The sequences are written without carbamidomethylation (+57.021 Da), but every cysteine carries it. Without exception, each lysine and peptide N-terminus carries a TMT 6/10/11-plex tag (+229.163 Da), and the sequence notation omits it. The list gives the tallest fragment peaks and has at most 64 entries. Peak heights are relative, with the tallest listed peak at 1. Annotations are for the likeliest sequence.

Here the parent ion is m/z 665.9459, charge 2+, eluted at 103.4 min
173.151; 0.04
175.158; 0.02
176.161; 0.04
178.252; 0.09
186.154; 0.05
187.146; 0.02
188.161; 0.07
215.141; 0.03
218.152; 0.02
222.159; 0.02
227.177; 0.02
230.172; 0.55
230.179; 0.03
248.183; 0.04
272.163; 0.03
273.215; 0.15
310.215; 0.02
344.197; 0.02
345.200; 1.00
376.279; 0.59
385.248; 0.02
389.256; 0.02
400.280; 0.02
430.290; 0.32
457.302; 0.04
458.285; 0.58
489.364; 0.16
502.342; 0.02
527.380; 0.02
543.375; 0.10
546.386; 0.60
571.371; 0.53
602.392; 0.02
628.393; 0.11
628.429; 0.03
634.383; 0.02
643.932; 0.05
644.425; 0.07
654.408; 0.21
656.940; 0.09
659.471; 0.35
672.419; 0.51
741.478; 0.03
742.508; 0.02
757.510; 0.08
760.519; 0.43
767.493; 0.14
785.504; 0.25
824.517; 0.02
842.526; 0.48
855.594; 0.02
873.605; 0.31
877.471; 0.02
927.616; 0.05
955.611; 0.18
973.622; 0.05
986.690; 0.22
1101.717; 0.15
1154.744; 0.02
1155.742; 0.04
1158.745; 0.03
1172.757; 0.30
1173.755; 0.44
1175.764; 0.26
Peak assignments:
| m/z | ion |
|---|---|
| 376.279 | y(1) +K |
| 489.364 | y(2) +I |
| 546.386 | y(3) +G |
| 659.471 | y(4) +L |
| 760.519 | y(5) +T |
| 873.605 | y(6) +L |
| 986.690 | y(7) +I |
| 345.200 | b(1) +D |
| 458.285 | b(2) +I |
| 571.371 | b(3) +L |
| 672.419 | b(4) +T |
| 785.504 | b(5) +L |
| 842.526 | b(6) +G |
| 955.611 | b(7) +I |
| 742.508 | y(5)-H2O |
| 855.594 | y(6)-H2O |
| 654.408 | b(4)-H2O |
| 767.493 | b(5)-H2O |
| 824.517 | b(6)-H2O |
| 430.290 | a(2) |
| 543.375 | a(3) |
| 644.425 | a(4) |
| 757.510 | a(5) |
| 927.616 | a(7) |
| 656.940 | precursor-H2O++ |
| 187.146 | internal-LT-CO |
| 215.141 | internal-LT |
| 227.177 | internal-IL |
| 272.163 | internal-TLG |
| 385.248 | internal-LTLG |
| 230.172 | whole tag |
Candidate peptides:
* DILTLGIK (0.99)
Modified residues: only the fixed ones | Elemental formula: C56[13C]8H113N11[15N]2O16 | Explained intensity: 78% | Backbone bonds with an ion: 7 of 7 | Protein match: GCN5-related N-acetyltransferase (Dhaf_0240, B8G0N9) | Location: 249-256 | Taxon: Desulfitobacterium hafniense | Measured neutral mass: 1329.877 Da

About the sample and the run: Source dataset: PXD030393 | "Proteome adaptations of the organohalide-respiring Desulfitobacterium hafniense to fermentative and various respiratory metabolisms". Sample: Desulfitobacterium hafniense DCB-2. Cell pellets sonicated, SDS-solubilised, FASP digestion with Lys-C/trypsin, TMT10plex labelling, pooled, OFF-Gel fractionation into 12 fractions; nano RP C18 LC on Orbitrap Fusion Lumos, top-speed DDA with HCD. The sample: strain: DCB-2; material: cells; extract: OFF-Gel peptide fraction; fraction: 06. For digestion, trypsin was used. Setup: Orbitrap Fusion Lumos, HCD.